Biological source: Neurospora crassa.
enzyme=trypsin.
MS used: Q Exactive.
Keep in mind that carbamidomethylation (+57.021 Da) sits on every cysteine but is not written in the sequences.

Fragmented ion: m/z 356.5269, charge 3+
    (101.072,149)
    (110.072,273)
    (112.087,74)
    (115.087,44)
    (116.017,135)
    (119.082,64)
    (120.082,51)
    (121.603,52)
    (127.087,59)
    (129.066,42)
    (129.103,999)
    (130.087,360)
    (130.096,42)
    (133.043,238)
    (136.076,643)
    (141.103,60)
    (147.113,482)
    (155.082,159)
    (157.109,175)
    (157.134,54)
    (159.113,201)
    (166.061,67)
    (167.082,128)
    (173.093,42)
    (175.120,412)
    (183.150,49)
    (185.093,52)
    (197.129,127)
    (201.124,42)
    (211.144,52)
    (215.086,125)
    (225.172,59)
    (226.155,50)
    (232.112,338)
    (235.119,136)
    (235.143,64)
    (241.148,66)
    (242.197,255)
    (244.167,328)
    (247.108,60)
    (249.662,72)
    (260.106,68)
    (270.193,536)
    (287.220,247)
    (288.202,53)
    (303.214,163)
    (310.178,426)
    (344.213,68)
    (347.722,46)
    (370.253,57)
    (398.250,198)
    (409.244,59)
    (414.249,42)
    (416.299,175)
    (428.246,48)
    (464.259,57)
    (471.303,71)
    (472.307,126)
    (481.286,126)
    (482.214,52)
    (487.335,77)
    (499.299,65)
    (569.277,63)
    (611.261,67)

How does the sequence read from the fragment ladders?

The precursor has m/z 356.5269 and charge 3+, which gives a neutral mass of 1066.559 Da.

The y ions, taken from the C-terminus, build up from water plus a proton (19.018):
y1 147.113: +128.095 = K
y2 310.178: +163.065 = Y
y3 409.244: +99.066 = V
y4 569.277: +160.033 = C(+57.02)
End of the y ladder to MH+: 498.29 = a gap, not read here

From the N-terminus, the b series, with one proton (1.007) as its origin:
b2 270.193: +269.186 = a gap that could be L/I + R
b3 398.250: +128.057 = Q
b4 499.299: +101.049 = T

Sequence with mass gaps: (269.186 Da)QTCVYK.

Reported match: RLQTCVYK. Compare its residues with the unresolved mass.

269.186 Da is RL, whose residues add up to 269.185.
The whole peptide comes to 1066.559 Da, against 1066.559 measured.

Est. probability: 0.99
Peaks accounted for:
101.072  imm. Q
112.087  imm. R-NH3
127.087  b2-NH3++
129.103  y1-H2O
130.087  y1-NH3
133.043  imm. C(cam)
136.076  imm. Y
147.113  y1
241.148  b4-H2O++
242.197  a2
270.193  b2
310.178  y2
370.253  a3
398.250  b3
409.244  y3
471.303  a4
481.286  b4-H2O
499.299  b4
569.277  y4